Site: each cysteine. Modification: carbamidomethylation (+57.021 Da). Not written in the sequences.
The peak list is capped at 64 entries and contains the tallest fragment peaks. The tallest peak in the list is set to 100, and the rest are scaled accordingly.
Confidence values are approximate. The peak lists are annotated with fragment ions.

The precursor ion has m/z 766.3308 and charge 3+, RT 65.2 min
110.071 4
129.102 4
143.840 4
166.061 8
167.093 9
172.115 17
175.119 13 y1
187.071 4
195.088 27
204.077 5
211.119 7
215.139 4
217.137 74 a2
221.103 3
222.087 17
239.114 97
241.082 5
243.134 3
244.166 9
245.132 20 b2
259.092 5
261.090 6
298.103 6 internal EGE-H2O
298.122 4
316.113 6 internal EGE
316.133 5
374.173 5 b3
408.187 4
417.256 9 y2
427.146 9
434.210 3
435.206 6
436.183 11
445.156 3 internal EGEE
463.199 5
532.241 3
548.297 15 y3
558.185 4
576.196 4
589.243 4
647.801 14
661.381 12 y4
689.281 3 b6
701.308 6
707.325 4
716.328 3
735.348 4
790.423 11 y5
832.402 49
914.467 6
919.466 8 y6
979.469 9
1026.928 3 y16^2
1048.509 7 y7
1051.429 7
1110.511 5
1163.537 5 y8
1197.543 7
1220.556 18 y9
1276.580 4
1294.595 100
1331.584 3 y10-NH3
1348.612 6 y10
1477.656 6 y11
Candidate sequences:
1) MIEGEEMEQGDEEELMK(gg)R [0.99]
Chemical formula: C91H149N25O38S3 | Theoretical neutral mass: 2295.9657 Da | Precursor error: +2.1 ppm | Bonds covered: 14 of 17
Likely co-fragmented peptide: THPSMFPPSCFPK, 2+, precursor 766.86. Ions: b2 239.114, y2 244.166, b6 701.308, y6 735.348, y7 832.402, y8 979.469, y9 1110.511, y10 1197.543, y11 1294.595

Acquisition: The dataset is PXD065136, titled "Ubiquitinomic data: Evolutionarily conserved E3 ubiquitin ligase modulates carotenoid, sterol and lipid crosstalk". Sample species: Phaffia rhodozyma. The sample: strain: CBS 6938; genotype: wild type; material: cells; time: 12 h culture; extract: K-ε-GG ubiquitin remnant peptide enrichment. Enzyme: trypsin. Fragmentation: HCD; instrument: Q Exactive HF-X.